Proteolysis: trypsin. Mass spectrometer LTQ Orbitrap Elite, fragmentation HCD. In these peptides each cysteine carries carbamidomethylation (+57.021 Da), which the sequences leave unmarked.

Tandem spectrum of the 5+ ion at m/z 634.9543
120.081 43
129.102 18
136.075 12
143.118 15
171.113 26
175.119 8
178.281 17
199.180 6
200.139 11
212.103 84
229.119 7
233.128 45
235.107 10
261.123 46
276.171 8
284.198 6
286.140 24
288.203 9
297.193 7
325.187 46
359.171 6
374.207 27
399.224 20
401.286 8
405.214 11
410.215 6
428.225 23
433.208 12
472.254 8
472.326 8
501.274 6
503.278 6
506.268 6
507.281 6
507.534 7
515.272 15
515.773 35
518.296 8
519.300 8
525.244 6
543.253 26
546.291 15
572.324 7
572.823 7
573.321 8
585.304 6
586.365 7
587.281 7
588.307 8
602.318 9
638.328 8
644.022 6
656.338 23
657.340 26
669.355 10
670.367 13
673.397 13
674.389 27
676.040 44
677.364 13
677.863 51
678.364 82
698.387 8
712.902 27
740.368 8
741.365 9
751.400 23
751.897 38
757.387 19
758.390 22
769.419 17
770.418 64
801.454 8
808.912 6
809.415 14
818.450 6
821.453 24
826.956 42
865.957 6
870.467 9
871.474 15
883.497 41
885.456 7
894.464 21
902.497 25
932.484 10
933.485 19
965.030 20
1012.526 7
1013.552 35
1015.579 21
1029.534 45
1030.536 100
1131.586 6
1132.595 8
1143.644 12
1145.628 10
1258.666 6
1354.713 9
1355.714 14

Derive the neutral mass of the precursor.
3169.735 Da, where the mass equals 5 times (m/z − 1.00728).

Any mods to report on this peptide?
No, none.

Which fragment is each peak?
- 175.12: y(1)
- 288.20: y(2)
- 401.29: y(3)
- 472.33: y(4)
- 586.37: y(5)
- 673.40: y(6)
- 801.45: y(7)
- 902.50: y(8)
- 1015.58: y(9)
- 712.90: y(13)++
- 770.42: y(14)++
- 826.96: y(15)++
- 883.50: y(16)++
- 965.03: y(17)++
- 1013.55: y(18)++
- 676.04: y(18)+++
- 871.47: y(23)+++
- 276.17: b(2)
- 674.39: b(6)
- 821.45: b(7)
- 1145.63: b(10)
- 573.32: b(10)++
- 818.45: y(15)-NH3++
- 1354.71: y(24)-NH3++
- 751.40: b(13)-NH3++
- 284.20: LGL internal
- 286.14: GLD internal
- 325.19: PNL internal
- 359.17: FPN internal
- 374.21: LPY internal
- 399.22: LGLD internal
- 410.22: GSHK internal
- 433.21: GLDF internal
- 472.25: FPNL internal
- 585.30: PNLPY internal
- 602.32: PYLID internal
- 698.39: PNLPYL internal
- 120.08: imm. F
- 136.08: imm. Y
- 751.90: b(13)-NH3++ iso1

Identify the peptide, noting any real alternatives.
FKLGLDFPNLPYLIDGSHKITQSNAILR
Estimated confidence: 99%

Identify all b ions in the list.
b2, b6, b7 and b10.

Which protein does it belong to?
Glutathione S-transferase Mu 4 (Gstm4, Q8R5I6), residues 51 to 78 (shared; other genes: 3).

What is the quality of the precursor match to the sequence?
We calculate m/z 634.9530, so the error is +2.0 ppm.

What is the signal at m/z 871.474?
For m/z 871.474, the assignment is y(23)+++: the last 23 residues (DFPNLPYLIDGSHKITQSNAILR), charge 3+.